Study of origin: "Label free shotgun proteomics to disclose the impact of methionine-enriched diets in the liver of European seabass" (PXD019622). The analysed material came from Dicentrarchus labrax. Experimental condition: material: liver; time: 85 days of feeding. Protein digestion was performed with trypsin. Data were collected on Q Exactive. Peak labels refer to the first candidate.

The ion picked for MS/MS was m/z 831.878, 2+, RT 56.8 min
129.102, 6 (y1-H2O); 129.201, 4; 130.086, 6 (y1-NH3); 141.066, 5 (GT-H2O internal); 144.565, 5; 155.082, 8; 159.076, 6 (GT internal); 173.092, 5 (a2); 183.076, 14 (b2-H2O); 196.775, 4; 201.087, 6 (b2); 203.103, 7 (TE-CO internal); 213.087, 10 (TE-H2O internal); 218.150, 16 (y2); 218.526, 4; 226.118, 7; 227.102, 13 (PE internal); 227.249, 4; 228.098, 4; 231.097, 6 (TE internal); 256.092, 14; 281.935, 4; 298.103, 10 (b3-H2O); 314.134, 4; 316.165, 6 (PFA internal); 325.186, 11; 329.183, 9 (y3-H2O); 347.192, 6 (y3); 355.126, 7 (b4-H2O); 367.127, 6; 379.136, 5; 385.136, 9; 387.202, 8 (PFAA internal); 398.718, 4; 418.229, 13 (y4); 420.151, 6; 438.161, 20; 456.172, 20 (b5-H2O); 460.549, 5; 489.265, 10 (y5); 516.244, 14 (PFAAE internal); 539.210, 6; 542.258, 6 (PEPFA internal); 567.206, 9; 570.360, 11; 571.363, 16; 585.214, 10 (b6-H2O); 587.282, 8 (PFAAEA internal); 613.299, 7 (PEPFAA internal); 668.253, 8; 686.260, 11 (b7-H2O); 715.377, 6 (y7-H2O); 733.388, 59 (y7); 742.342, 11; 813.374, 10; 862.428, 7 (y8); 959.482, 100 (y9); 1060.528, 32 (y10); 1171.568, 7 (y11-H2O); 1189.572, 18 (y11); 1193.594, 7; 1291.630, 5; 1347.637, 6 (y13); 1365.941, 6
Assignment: EADGTETPEPFAAEAK, near certain
Calculated mass: 1661.7421 Da
Intensity explained: 69%
Bonds covered: 11 of 15
Protein: Staphylococcal nuclease domain-containing protein (snd1, A0A8C4P0P1)
Location: 356-371
Precursor neutral mass: 1661.741 Da
Order not shown by the fragments: E1-A2, G4-T5, P10-F11, A15-K16